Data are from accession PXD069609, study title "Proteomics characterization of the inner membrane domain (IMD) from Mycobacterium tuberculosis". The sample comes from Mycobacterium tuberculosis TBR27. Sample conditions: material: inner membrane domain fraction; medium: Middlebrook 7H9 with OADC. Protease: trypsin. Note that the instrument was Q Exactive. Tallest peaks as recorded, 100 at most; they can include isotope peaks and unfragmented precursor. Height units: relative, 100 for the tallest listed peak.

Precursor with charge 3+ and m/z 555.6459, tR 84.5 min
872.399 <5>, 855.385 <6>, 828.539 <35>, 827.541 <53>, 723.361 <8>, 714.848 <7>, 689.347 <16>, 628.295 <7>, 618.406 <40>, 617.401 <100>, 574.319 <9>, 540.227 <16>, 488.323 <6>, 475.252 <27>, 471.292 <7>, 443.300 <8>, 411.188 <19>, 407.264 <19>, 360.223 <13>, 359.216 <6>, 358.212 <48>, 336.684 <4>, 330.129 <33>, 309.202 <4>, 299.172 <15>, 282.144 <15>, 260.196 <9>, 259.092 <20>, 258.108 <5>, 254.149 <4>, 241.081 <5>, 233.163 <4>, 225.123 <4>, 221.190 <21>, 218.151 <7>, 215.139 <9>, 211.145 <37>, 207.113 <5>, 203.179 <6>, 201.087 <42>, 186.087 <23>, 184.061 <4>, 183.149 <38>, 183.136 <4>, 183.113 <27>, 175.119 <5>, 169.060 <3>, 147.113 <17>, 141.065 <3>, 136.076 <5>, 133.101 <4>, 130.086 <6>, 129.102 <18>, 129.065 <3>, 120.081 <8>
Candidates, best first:
* (pyro)-QVAEELGQPLPLFIK (confidence 99%)
Bonds covered: 8 of 14
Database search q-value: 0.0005
Protein match: Galactofuranosyltransferase GlfT2 (glfT2, O53585)
Protein's organism: Mycobacterium tuberculosis
Annotation: y1 (147.113); y2 (260.196); y3 (407.264); y5 (617.401); y5^2 (309.202); y7 (827.541); b3 (282.144); b4 (411.188); b5 (540.227); y1-18 (129.102); y1-17 (130.086); a2 (183.113); a3 (254.149); internal-LGQ (299.172); internal-AEE (330.129); internal-PLF (358.212); internal-LPLF (471.292); immonium F (120.081); internal-PLF M+1 (359.216); y5 M+1 (618.406); y7 M+1 (828.539)